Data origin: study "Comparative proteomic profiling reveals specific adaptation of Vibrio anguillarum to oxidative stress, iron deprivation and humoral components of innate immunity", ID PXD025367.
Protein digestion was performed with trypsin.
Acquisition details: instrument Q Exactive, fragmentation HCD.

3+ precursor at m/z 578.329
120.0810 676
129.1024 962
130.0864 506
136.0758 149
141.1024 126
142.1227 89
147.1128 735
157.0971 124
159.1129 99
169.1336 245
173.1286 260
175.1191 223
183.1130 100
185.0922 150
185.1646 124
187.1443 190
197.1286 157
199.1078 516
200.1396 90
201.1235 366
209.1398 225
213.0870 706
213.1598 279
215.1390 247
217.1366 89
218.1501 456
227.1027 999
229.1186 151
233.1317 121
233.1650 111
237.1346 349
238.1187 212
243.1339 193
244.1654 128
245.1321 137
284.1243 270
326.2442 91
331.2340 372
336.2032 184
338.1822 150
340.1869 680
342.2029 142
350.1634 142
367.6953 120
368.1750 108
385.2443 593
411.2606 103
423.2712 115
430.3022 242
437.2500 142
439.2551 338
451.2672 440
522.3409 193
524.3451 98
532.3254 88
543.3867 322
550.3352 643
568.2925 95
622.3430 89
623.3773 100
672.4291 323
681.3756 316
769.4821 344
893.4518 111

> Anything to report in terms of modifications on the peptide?
No, none to report.

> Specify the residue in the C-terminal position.
Lysine [K].

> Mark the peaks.
y1-H2O 129.1024 | y1-NH3 130.0864 | y1 147.1128 | a2 187.1443 | b2-H2O 197.1286 | y2-H2O 200.1396 | y2-NH3 201.1235 | b2 215.1390 | y2 218.1501 | internal PDA 284.1243 | internal IVL 326.2442 | y3 331.2340 | internal VHV 336.2032 | internal TVH 338.1822 | internal PEI 340.1869 | internal EIV 342.2029 | internal HVM 368.1750 | y7++ 385.2443 | a4 423.2712 | y4 430.3022 | internal TVHV 437.2500 | internal PEIV 439.2551 | b4 451.2672 | a5 522.3409 | b5-H2O 532.3254 | y5 543.3867 | b5 550.3352 | internal PEIVLA 623.3773 | y6 672.4291 | b6 681.3756 | y7 769.4821 | b8 893.4518

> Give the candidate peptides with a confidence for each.
  LTVHVMPDAPEIVLAK, 99%

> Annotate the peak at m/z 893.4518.
The annotation at m/z 893.4518 is b8, which stands for the first 8 residues (LTVHVMPD), charge 1+.

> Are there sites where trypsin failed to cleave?
No.

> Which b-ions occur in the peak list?
b2, b4, b5, b6 and b8.

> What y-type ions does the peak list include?
y1, y2, y3, y4, y5, y6 and y7.